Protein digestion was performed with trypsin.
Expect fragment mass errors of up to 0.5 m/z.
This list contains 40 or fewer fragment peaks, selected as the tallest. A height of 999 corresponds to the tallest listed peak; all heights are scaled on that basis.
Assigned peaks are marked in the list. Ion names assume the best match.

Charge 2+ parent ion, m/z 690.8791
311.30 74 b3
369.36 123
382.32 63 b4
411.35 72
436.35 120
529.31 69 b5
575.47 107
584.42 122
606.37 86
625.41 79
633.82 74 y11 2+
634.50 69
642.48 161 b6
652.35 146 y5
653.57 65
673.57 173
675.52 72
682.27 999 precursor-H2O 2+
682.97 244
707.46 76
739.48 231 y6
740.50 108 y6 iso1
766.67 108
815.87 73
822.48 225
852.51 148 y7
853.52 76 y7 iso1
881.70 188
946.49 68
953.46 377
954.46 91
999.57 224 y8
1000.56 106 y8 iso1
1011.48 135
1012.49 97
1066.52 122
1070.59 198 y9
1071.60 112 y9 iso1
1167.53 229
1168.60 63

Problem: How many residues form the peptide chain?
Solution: Residues: 12.

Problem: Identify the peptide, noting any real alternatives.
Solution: NPVAFLSYQTLK
Est. probability: 99%
Alternative assignments: nothing close

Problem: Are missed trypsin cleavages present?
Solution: No, none.

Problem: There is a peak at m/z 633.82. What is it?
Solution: m/z 633.82 corresponds to y11 2+, i.e. the last 11 residues (PVAFLSYQTLK), charge 2+.